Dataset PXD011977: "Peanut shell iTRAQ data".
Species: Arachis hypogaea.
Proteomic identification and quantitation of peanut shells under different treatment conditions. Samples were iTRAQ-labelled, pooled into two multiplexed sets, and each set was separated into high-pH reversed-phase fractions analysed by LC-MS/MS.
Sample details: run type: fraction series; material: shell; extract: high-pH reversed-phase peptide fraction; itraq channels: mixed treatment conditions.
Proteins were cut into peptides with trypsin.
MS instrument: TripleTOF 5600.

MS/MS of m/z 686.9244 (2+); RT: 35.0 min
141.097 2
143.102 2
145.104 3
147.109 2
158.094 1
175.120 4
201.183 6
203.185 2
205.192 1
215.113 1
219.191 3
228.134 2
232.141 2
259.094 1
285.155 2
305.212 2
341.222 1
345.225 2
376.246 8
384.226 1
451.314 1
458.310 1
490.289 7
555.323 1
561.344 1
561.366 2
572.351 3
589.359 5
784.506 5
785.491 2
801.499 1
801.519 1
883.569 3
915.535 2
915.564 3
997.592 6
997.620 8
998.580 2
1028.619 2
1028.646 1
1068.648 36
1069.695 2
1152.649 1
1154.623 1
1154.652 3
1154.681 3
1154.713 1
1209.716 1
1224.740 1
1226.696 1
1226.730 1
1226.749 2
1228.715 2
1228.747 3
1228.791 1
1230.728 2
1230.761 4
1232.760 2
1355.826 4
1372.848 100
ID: (itraq8)-ANVVINLIGR
Probability: 0.99
Other candidates: none in contention
Modified residues: an iTRAQ 8-plex tag on the N-terminus
Elemental formula: C54[13C]7H109N18[15N]O16
Theoretical neutral mass: 1371.8505 Da
Matched intensity: 22%
Protein match: NAD-dependent epimerase/dehydratase domain-containing protein (Ahy_B02g058827, A0A445AFH3)
Position in protein: 133-142
Measured neutral mass: 1371.834 Da
Fragment matches: b1 376.246 | y9 997.620 | b2 490.289 | b3 589.359 | y7 784.506 | y1 175.120 | y5 572.351 | y8 883.569 | b6 915.564 | tag ion 305.212 | y2 232.141 | y3 345.225 | a3 561.366 | y2-17 215.113 | INL internal 341.222 | b7 1028.646 | y4 458.310 | y1-17 158.094 | y5-17 555.323 | b5 801.519